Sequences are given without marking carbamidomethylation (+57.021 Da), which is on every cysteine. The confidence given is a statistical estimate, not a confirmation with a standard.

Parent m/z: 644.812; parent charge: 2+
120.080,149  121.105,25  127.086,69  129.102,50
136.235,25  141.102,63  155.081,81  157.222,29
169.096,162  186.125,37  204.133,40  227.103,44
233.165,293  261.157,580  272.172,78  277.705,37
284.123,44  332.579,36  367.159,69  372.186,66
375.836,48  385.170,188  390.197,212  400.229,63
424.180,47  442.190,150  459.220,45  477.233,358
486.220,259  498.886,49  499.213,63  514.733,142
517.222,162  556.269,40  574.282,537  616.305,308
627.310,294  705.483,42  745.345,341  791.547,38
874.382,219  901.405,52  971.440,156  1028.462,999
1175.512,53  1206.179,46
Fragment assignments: 272.17 y2 +PR, 400.23 y3 +Q, 616.31 y5 +SE, 745.35 y6 +E, 874.38 y7 +E, 971.44 y8 +P, 486.22 y8²⁺, 1028.46 y9 +G, 514.73 y9²⁺, 1175.51 y10 +F, 261.16 b2 +LF, 233.17 a2, 127.09 internal GP-CO, 155.08 internal GP, 227.10 internal PE, 284.12 internal GPE, 442.19 internal SEQP, 120.08 imm F
Candidate: LFGPEESEQPR 99%
PTMs: none; Monoisotopic mass: 1287.6095 Da; Explained intensity: 58%; Bonds covered: 8 of 10; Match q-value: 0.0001; Precursor neutral mass: 1287.609 Da; Order not fixed by the main ion series: S7-E8, P10-R11

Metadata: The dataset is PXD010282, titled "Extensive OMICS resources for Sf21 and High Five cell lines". The study's record names Spodoptera frugiperda and Trichoplusia ni. Conditions of this sample: strain: High Five; material: cells; extract: tryptic peptides, high pH reversed-phase prefractionated; method: MaxQuant Andromeda peak list, HCD FTMS. The proteins had been digested by trypsin. Processing: isotope clusters collapsed and converted to charge 1; other peaks left as measured.